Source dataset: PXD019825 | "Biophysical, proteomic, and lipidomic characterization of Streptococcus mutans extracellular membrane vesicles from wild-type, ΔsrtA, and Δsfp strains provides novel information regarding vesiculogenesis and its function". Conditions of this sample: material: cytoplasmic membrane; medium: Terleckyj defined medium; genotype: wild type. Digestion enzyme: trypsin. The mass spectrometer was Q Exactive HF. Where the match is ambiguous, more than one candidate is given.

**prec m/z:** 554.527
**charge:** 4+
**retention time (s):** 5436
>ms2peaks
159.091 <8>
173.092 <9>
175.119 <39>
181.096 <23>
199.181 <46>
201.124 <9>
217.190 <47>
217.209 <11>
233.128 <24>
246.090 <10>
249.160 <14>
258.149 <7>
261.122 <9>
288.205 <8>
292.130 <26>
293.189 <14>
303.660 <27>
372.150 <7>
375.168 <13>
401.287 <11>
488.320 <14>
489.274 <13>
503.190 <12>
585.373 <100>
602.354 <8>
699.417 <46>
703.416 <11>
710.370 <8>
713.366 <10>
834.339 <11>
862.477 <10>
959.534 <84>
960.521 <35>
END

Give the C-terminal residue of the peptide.
It is arginine (R).

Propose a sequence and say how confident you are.
MNEQVSYLYQPYNPSILR [confident, 99%]

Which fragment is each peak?
175.119 y1
201.124 int SI
233.128 int PY-CO
246.090 b2
261.122 int PY
288.205 y2
292.130 int YQ
293.189 y5 2+
372.150 int NEQ
375.168 int PYN
401.287 y3
488.320 y4
503.190 b4
585.373 y5
699.417 y6
834.339 b7-H2O
862.477 y7
959.534 y8

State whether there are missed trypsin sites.
No site was missed.

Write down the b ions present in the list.
b2 and b4.

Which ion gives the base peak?
m/z: 585.373 | Ion: y5 | Description: the last 5 residues (PSILR), charge 1+